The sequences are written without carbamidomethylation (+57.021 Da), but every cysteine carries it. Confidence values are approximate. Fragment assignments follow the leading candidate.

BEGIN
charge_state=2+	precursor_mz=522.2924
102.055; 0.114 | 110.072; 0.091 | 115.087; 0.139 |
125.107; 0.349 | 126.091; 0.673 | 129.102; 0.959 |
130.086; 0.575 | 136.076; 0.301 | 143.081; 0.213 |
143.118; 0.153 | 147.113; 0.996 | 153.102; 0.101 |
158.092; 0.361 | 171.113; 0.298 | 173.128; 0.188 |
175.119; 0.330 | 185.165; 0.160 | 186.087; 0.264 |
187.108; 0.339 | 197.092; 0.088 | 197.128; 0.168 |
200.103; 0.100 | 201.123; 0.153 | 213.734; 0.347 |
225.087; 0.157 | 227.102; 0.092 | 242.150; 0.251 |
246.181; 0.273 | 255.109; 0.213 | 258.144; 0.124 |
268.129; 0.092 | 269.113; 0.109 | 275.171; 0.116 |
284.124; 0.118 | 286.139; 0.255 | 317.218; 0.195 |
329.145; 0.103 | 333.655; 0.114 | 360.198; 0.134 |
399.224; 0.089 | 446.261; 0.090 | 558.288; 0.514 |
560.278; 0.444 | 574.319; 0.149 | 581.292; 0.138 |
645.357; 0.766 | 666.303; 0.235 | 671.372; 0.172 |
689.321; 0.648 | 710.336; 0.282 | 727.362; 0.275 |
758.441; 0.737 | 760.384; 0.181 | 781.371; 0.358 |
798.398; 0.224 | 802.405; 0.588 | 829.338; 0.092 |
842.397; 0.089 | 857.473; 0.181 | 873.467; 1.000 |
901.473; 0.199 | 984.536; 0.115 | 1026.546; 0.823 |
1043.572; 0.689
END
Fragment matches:
873.467	y8
147.113	y1
129.102	y1-H2O
645.357	y6
758.441	y7
1043.572	p
130.086	y1-NH3
781.371	b7-NH3
171.113	b1
710.336	b6-NH3
727.362	b6
246.181	y2
286.139	b2
798.398	b7
317.218	y3
143.118	a1
574.319	y5
581.292	b5-NH3
258.144	a2
102.055	immonium E
269.113	b2-NH3
329.145	internal-AQE
268.129	b2-H2O
446.261	y4
399.224	b3
Possible sequences:
* [Acetyl]-KDIAQEAVK (90%)
Chemical formula: C45H78N12O16
Error: +4.2 ppm
Share of listed intensity explained: 48%
Backbone bonds with an ion: 8 of 8
Stretches of unproven order: none

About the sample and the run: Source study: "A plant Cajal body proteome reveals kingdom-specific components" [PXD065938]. Biological source: Nicotiana benthamiana. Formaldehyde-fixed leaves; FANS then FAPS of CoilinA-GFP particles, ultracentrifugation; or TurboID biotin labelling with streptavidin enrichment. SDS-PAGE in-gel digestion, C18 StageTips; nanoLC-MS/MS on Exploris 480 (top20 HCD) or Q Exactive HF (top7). The sample: material: leaf; extract: streptavidin-enriched biotinylated proteins; treatment: biotin labelling; method: Q Exactive HF, top7; pooled peak list. Protease for the digest: trypsin. The software merged each recognised isotope cluster into one peak at charge 1.